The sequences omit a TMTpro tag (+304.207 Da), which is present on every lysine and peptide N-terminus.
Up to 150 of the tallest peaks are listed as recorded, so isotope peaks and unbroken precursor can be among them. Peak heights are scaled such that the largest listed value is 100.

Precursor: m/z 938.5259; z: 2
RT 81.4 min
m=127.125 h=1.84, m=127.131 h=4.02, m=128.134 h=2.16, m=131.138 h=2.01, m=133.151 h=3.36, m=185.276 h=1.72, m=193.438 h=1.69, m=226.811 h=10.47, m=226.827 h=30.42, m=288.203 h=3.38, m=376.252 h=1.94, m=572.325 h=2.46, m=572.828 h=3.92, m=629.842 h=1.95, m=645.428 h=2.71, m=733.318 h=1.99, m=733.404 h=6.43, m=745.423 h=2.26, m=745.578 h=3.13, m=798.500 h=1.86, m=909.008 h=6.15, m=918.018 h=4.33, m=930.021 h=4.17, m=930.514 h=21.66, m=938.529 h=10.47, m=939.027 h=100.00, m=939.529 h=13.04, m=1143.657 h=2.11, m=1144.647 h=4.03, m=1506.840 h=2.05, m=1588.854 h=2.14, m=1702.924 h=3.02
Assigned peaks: 288.203: y2 | 745.423: y6 | 1143.657: y9 | 572.325: y9++ | 629.842: y10++ | 376.252: b1 | 733.404: b4 | 1588.854: b11 | 930.021: precursor-NH3++ | 938.529: precursor++ | 127.125: reporter | 127.131: reporter | 128.134: reporter | 131.138: reporter | 133.151: reporter
Best match: ALEDIRESIQELR
P(correct): 90%
Chemical formula: C74[13C]7H139N21[15N]2O27
Calculated mass: 1875.0386 Da
Precursor mass error: -0.7 ppm
Share of listed intensity explained: 19%
Bonds covered: 5 of 12
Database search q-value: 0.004
Protein's organism: Bdellovibrio bacteriovorus
Neutral mass: 1875.037 Da

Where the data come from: The analysed material came from Bdellovibrio bacteriovorus HD100. Conditions of this sample: strain: HD100 and K-12 MG1655; material: cell pellet; genotype: wild type; medium: Ca/HEPES buffer. The proteins were cleaved with trypsin. Acquired on Orbitrap Fusion Lumos.